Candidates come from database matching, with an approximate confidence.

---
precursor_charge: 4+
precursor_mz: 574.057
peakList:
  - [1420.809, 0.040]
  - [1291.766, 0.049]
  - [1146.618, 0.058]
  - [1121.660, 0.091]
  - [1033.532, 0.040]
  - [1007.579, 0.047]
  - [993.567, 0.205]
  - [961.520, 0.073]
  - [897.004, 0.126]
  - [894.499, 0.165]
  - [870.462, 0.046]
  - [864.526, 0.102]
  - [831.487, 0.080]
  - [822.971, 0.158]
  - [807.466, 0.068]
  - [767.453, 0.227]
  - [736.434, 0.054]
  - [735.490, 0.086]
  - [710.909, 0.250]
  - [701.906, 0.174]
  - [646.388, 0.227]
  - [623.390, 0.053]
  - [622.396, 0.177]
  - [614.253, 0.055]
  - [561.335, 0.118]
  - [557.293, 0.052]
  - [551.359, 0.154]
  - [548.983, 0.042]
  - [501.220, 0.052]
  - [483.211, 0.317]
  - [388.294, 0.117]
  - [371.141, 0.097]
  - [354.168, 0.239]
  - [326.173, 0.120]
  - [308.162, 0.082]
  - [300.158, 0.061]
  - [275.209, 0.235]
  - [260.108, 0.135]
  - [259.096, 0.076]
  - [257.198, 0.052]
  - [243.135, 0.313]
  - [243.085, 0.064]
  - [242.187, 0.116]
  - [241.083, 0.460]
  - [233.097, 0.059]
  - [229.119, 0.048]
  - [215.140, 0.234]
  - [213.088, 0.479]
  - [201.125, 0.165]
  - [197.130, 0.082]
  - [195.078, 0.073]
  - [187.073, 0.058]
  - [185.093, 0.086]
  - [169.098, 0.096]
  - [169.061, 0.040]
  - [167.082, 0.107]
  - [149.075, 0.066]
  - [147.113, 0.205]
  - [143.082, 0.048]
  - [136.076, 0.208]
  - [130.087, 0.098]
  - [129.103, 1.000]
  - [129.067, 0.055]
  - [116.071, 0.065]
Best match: [Acetyl]-TDLEMQIEGLKEELAYLKK - favoured, 65% or something else - outside chance, 35%
Precursor neutral mass: 2292.199 Da
Explained peaks:
| m/z | ion |
|---|---|
| 116.071 | a1+ |
| 129.103 | y1-H2O+ |
| 130.087 | y1-NH3+ |
| 136.076 | imm(Y) |
| 147.113 | y1+ |
| 169.061 | int. EG-H2O |
| 187.073 | int. EG |
| 201.125 | int. DL-CO |
| 215.140 | int. LE-CO |
| 229.119 | int. DL |
| 241.083 | b2-H2O+ |
| 242.187 | int. LK |
| 243.135 | int. LE |
| 257.198 | y2-H2O+ |
| 259.096 | b2+ |
| 260.108 | int. MQ |
| 275.209 | y2+ |
| 300.158 | int. IEG |
| 354.168 | b3-H2O+ |
| 388.294 | y3+ |
| 483.211 | b4-H2O+ |
| 501.220 | b4+ |
| 551.359 | y4+ |
| 561.335 | y9++ |
| 614.253 | b5-H2O+ |
| 622.396 | y5+ |
| 646.388 | y11++ |
| 701.906 | y12-H2O++ |
| 710.909 | y12++ |
| 767.453 | y13++ |
| 822.971 | y14-NH3++ |
| 831.487 | y14++ |
| 864.526 | y7+ |
| 897.004 | y15++ |
| 961.520 | y16++ |
| 993.567 | y8+ |
| 1121.660 | y9+ |
| 1291.766 | y11+ |
| 1420.809 | y12+ |

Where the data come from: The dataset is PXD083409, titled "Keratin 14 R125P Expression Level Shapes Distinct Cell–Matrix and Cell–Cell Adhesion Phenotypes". This sample is of Homo sapiens origin. Sample conditions: material: integrin adhesion complexes from keratinocytes; time: 72 h culture; extract: DTBP-crosslinked integrin adhesion complex isolation, in-gel trypsin digestion. enzyme=trypsin. Data acquired on Q Exactive HF.